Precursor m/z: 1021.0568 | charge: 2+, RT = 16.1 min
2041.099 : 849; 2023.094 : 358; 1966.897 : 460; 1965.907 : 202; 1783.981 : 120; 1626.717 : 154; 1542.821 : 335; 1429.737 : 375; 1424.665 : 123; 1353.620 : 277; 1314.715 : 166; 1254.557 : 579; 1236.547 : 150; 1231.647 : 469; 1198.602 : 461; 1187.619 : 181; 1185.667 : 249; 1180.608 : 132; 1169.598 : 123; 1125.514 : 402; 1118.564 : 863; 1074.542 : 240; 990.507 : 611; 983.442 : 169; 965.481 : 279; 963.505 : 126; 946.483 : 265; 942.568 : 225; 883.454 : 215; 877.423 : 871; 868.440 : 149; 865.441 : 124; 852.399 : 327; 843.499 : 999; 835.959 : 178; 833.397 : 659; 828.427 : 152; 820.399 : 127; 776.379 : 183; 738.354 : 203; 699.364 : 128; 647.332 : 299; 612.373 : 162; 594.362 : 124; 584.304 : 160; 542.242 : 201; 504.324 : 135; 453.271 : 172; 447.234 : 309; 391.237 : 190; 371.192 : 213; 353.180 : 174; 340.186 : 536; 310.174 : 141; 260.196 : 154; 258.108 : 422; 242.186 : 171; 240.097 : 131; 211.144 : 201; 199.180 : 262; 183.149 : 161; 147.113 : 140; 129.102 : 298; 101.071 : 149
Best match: EQIKLDEGWVPLEIMIK
Confidence: almost certain, 99%
Modified residues: none
Chemical formula: C94H153N21O27S
Calculated mass: 2040.0965 Da
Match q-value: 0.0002
Residues whose order the peaks leave open: E1-Q2, G8-W9, P11-E13
Marked peaks: y7 (843.499), p (2041.099), internal PLE (340.186), b10 (1198.602), b2 (258.108), y12 (1429.737), y13 (1542.821), y1-H2O (129.102), y10 (1185.667), y8 (942.568), b3 (371.192), y3 (391.237), y14 2+ (835.959), b3-H2O (353.180), internal PLEI (453.271), y2-H2O (242.186), y11 (1314.715), b5 (612.373), y2 (260.196), imm. Q (101.071), y1 (147.113), y4 (504.324), b10-H2O (1180.608), b2-H2O (240.097), b5-H2O (594.362)

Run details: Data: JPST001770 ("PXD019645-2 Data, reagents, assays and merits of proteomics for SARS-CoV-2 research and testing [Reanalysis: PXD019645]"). The protein sample was treated with trypsin for digestion. Measurements were performed with Orbitrap Fusion Lumos as the instrument.